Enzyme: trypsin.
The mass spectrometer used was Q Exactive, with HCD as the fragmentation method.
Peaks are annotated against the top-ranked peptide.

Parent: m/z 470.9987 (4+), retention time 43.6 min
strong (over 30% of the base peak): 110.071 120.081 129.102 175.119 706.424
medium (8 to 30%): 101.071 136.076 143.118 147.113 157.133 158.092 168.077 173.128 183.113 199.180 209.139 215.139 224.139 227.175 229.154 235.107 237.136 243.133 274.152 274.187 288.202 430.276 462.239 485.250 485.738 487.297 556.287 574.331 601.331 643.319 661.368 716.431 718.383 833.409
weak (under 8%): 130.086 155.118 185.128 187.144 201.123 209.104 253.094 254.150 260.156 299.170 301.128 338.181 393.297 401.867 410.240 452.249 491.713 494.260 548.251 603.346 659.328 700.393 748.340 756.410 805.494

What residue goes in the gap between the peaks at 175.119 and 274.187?
It works out to 99.068, which fits valine (V) (residue mass 99.068).

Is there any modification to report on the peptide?
None.

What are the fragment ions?
imm H 110.071, y1 175.119, imm Y 136.076, y5 487.297, y8 718.383, y6 574.331, y9 833.409, HAIY internal 485.250, imm Q 101.071, y4 430.276, y2 274.187, y10^2 485.738, y1-17 158.092, b5-17^2 274.152, b2-17 183.113, b4-17 410.240, y13^2 659.328, AVQ internal 299.170

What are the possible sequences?
KAVQHAIYHDGSSGGVVR
Match probability: 0.99

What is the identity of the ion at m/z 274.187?
Peak m/z 274.187 -> y2: the last 2 residues (VR), charge 1+.